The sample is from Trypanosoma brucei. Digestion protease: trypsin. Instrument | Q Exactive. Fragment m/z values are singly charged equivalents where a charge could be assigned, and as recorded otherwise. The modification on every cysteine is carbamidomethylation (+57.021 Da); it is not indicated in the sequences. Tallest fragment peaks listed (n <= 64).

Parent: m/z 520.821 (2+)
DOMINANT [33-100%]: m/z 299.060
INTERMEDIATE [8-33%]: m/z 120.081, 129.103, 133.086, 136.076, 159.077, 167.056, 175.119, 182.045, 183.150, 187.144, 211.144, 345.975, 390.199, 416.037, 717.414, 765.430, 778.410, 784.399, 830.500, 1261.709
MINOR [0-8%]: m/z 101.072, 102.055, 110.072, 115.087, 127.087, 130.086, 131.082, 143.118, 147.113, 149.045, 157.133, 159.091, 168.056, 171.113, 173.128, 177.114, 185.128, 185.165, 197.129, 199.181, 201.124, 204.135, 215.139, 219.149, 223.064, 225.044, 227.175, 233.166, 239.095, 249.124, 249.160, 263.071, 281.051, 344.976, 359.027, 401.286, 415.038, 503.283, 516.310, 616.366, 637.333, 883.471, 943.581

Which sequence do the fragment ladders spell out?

The neutral mass is 1039.627 Da for the 2+ precursor at m/z 520.821.

y series, reading in from the C-terminus, initial value water plus a proton (19.018):
y1 147.113: +128.095 = K
y2 204.135: +57.022 = G
y? 390.199: +186.064 = possibly W, or A + D, or E + G (order not shown)
y? 503.283: +113.084 = L/I
y? 616.366: +113.083 = L/I
y? 717.414: +101.048 = T
y? 830.500: +113.086 = L/I
y? 943.581: +113.081 = L/I
Delta (MH+ - last y): 97.05 = P

These singly charged ions give only part of the sequence: PLLTLL(186.064 Da)GK. L is written for L/I.

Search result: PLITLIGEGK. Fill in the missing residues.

186.064: GE, 186.064 by calculation
Calculated mass 1039.628 Da; observed 1039.627 Da.

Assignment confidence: 99%
Peak annotations: 183.150 (a2+); 211.144 (b2+); 830.500 (y8+); 717.414 (y7+); 129.103 (y1-H2O+); 390.199 (y4+); 147.113 (y1+); 204.135 (y2+); 130.086 (y1-NH3+); 943.581 (y9+); 503.283 (y5+); 102.055 (immonium E); 616.366 (y6+)